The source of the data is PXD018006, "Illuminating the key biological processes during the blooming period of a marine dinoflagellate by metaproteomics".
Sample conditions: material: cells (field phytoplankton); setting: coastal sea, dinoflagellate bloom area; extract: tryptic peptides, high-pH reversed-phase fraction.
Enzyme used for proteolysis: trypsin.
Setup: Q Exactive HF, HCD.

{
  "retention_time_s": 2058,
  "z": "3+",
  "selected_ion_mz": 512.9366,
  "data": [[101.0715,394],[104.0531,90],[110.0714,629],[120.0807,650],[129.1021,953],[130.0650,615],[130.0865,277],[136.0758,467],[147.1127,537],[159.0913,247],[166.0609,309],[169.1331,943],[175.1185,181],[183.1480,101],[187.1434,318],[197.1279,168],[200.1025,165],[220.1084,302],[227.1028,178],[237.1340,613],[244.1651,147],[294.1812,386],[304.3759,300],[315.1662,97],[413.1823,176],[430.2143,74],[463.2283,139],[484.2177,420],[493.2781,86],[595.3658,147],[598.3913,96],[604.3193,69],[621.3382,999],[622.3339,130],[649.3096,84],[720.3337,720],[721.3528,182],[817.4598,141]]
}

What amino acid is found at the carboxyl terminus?
K, that is, lysine.

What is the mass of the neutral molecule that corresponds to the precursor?
Applying (m/z − 1.00728) × 3 yields 1535.788 Da.

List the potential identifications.
VHPEWAPVGAAQFK 99%

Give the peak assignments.
101.0715 [imm Q]; 110.0714 [imm H]; 120.0807 [imm F]; 129.1021 [y1-H2O]; 130.0865 [y1-NH3]; 147.1127 [y1]; 159.0913 [imm W]; 169.1331 [PV-CO internal]; 197.1279 [PV internal]; 200.1025 [AQ internal]; 227.1028 [PE internal]; 237.1340 [b2]; 294.1812 [y2]; 413.1823 [PEW internal]; 463.2283 [b4]; 484.2177 [PEWA internal]; 493.2781 [y4]; 604.3193 [y6-NH3]; 621.3382 [y6]; 649.3096 [b5]; 817.4598 [y8]

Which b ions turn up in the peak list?
b2, b4 and b5.

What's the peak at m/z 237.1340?
It is b2 at m/z 237.1340: the first 2 residues (VH), charge 1+.

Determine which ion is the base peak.
That peak, m/z 621.3382, is y6: the last 6 residues (GAAQFK), charge 1+.